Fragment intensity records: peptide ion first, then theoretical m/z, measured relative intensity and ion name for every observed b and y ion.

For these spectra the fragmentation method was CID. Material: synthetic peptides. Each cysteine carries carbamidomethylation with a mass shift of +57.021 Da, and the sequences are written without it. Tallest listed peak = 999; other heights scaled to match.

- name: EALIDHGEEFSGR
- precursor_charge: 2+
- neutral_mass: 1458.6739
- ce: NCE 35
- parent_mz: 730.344
Ion m/z	abundance	Ion
232.140	17	y2
314.171	125	b3
319.172	42	y3
340.174	3	b6++
391.177	5	y7++
427.255	38	b4
459.707	238	y8++
466.241	196	y4
497.727	3	b9++
517.220	154	y9++
542.282	55	b5
571.262	6	b10++
573.762	353	y10++
595.283	207	y5
614.778	4	b11++
630.304	440	y11++
643.288	15	b12++
665.823	242	y12++
679.341	357	b6
724.326	59	y6
736.362	23	b7
781.348	999	y7
865.405	98	b8
918.406	744	y8
994.448	110	b9
1033.433	854	y9
1141.516	44	b10
1146.517	173	y10
1228.548	17	b11
1259.601	17	y11
1285.570	19	b12

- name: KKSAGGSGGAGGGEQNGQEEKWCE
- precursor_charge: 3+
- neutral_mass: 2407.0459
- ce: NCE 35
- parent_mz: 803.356
Ion m/z	abundance	Ion
257.197	13	b2
265.158	3	b6++
308.091	273	y2
337.185	1	b8++
344.229	29	b3
401.214	41	b10++
415.266	30	b4
458.236	54	b12++
472.288	23	b5
486.746	37	b13++
494.170	213	y3
529.309	45	b6
533.219	10	y8++
551.268	198	b14++
615.297	438	b15++
616.341	129	b7
622.265	347	y4
654.270	102	y10++
672.319	570	b16++
673.363	236	b8
700.829	331	b17++
718.791	73	y11++
730.384	228	b9
747.302	115	y12++
751.308	393	y5
764.859	558	b18++
775.812	114	y13++
829.380	396	b19++
839.842	11	y15++
858.443	98	b11
868.352	36	y16++
880.351	352	y6
893.901	625	b20++
896.863	32	y17++
915.464	98	b12
940.379	49	y18++
957.949	890	b21++
968.890	39	y19++
972.486	99	b13
997.401	28	y20++
1008.409	59	y7
1032.919	150	y21++
1050.988	999	b22++
1065.431	388	y8
1076.435	30	y22++
1101.528	177	b14
1131.004	331	b23++
1140.483	140	y23++
1179.474	220	y9
1229.587	82	b15
1307.532	47	y10
1343.630	28	b16
1400.651	13	b17
1436.575	12	y11
1493.596	7	y12
1550.618	3	y13
1607.639	10	y14
1657.752	1	b19
1786.795	3	b20

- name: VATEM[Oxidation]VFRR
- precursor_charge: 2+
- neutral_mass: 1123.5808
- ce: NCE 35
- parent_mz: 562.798
Ion m/z	abundance	Ion
171.113	161	b2
175.119	756	y1
272.160	155	b3
289.182	27	y4++
362.700	999	y5++
401.203	93	b4
427.221	101	y6++
475.742	131	b8++
477.745	671	y7++
478.288	671	y3
513.263	963	y8++
548.238	396	b5
577.357	89	y4
647.307	219	b6
724.392	96	y5
794.375	46	b7
853.435	31	y6
950.476	807	b8
1025.520	2	y8

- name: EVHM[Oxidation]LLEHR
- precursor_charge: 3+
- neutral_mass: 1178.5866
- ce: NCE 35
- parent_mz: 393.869
Ion m/z	abundance	Ion
156.593	275	y2++
175.119	298	y1
221.114	307	y3++
229.118	52	b2
257.110	28	b4++
277.656	95	y4++
312.178	455	y2
334.198	136	y5++
370.194	145	b6++
407.716	498	y6++
434.715	61	b7++
441.220	999	y3
476.245	751	y7++
503.245	230	b8++
513.213	200	b4
554.305	146	y4
626.297	80	b5
667.389	12	y5
739.381	11	b6
814.424	2	y6
868.423	12	b7

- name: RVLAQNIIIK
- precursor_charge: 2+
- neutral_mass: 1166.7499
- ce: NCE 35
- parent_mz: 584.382
Ion m/z	abundance	Ion
256.177	8	b2
260.197	253	y2
284.682	41	b5++
341.703	134	b6++
369.261	43	b3
373.281	98	y3
398.245	281	b7++
400.255	7	y7++
440.298	100	b4
454.787	120	b8++
486.365	51	y4
506.332	59	y9++
511.329	93	b9++
568.357	168	b5
600.408	23	y5
682.399	364	b6
728.466	21	y6
795.484	574	b7
799.504	39	y7
908.568	999	b8
912.588	10	y8
1011.656	39	y9
1021.652	482	b9

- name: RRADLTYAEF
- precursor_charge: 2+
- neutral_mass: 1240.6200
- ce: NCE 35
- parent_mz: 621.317
Ion m/z	abundance	Ion
295.129	21	y2
313.210	78	b2
357.206	39	b6++
366.166	18	y3
384.247	16	b3
438.738	125	b7++
474.257	295	b8++
499.274	371	b4
529.229	51	y4
538.778	999	b9++
543.267	4	y9++
612.358	198	b5
630.277	5	y5
713.405	6	b6
743.361	79	y6
858.388	1	y7
876.469	10	b7
929.425	8	y8
947.506	25	b8
1076.548	12	b9
1085.526	5	y9

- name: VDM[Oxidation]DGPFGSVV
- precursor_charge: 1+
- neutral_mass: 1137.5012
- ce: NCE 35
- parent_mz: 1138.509
Ion m/z	abundance	Ion
361.208	2	y4
362.138	7	b3
477.165	11	b4
508.277	7	y5
534.186	11	b5
605.329	182	y6
631.239	12	b6
662.351	269	y7
777.378	78	y8
778.308	375	b7
835.329	232	b8
922.361	379	b9
924.413	124	y9
1021.430	999	b10
1039.440	29	y10

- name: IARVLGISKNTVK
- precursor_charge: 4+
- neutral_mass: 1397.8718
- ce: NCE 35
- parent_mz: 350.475
Ion m/z	abundance	Ion
147.113	12	y1
171.118	4	b3++
174.118	1	y3++
185.128	12	b2
197.127	1	y5+++
220.653	4	b4++
226.138	1	y6+++
231.140	3	y4++
246.181	3	y2
263.832	33	y7+++
277.195	25	b5++
282.840	3	y8+++
295.187	2	y5++
305.705	2	b6++
313.543	5	b9+++
320.534	7	y9+++
341.230	13	b3
351.557	1	b10+++
353.557	1	y10+++
362.247	2	b7++
385.240	3	b11+++
395.245	19	y7++
405.591	2	y11+++
405.763	152	b8++
418.263	3	b12+++
429.270	999	y12+++
440.298	25	b4
461.272	18	y4
469.811	6	b9++
480.298	13	y9++
526.832	1	b10++
553.382	8	b5
577.356	12	b11++
589.367	3	y5
610.404	19	b6
643.401	1	y12++
676.399	12	y6
723.488	4	b7
810.520	1	b8
846.504	1	y8

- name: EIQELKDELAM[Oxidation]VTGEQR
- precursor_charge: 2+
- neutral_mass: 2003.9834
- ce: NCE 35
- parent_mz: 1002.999
Ion m/z	abundance	Ion
303.178	90	y2
371.193	89	b3
432.220	43	y3
454.219	28	y8++
489.242	286	y4
500.235	189	b4
575.282	17	y10++
585.306	61	b10++
590.289	485	y5
613.319	177	b5
689.358	365	y6
696.843	69	y12++
708.358	20	b12++
741.414	50	b6
753.385	177	y13++
787.393	17	b14++
817.906	90	y14++
836.393	440	y7
851.914	15	b15++
856.441	400	b7
881.936	185	y15++
907.430	644	y8
915.943	27	b16++
938.478	282	y16++
985.484	630	b8
1020.514	254	y9
1098.568	204	b9
1149.557	531	y10
1169.605	237	b10
1264.584	999	y11
1316.640	81	b11
1392.679	585	y12
1415.709	202	b12
1505.763	193	y13
1516.756	169	b13
1573.778	25	b14
1634.805	75	y14
1702.820	128	b15
1762.864	13	y15
1830.879	86	b16
1875.948	14	y16

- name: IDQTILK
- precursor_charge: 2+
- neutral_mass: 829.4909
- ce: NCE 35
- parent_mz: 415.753
Ion m/z	abundance	Ion
147.113	94	y1
229.118	379	b2
260.197	119	y2
301.697	20	y5++
357.177	68	b3
359.211	7	y6++
373.281	51	y3
458.225	31	b4
474.329	189	y4
571.309	69	b5
602.387	999	y5
684.393	88	b6
717.414	805	y6

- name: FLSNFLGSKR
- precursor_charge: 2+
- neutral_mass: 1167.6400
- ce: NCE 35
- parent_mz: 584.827
Ion m/z	abundance	Ion
175.119	62	y1
261.160	262	b2
303.214	36	y2
348.192	85	b3
354.214	23	y6++
390.246	83	y3
411.235	89	y7++
447.267	484	y4
454.751	999	y8++
462.235	76	b4
497.771	24	b9++
511.293	295	y9++
560.352	453	y5
609.303	105	b5
707.420	230	y6
722.387	43	b6
779.409	15	b7
821.463	223	y7
866.441	15	b8
908.495	889	y8
994.536	45	b9
1021.579	50	y9

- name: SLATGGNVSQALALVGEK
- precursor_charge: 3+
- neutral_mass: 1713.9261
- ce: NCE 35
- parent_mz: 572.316
Ion m/z	abundance	Ion
201.123	82	b2
272.160	140	b3
273.168	9	y5++
276.155	89	y2
308.687	15	y6++
333.177	492	y3
365.229	73	y7++
373.208	27	b4
400.747	76	y8++
430.230	27	b5
432.245	383	y4
464.777	188	y9++
487.251	83	b6
508.293	125	y10++
545.329	527	y5
557.827	520	y11++
601.294	30	b7
616.366	999	y6
643.359	75	y13++
700.362	84	b8
722.394	90	y15++
729.451	417	y7
757.912	436	y16++
787.394	41	b9
800.488	762	y8
814.454	35	y17++
915.453	48	b10
928.546	197	y9
986.490	62	b11
1015.578	29	y10
1099.574	8	b12
1170.611	11	b13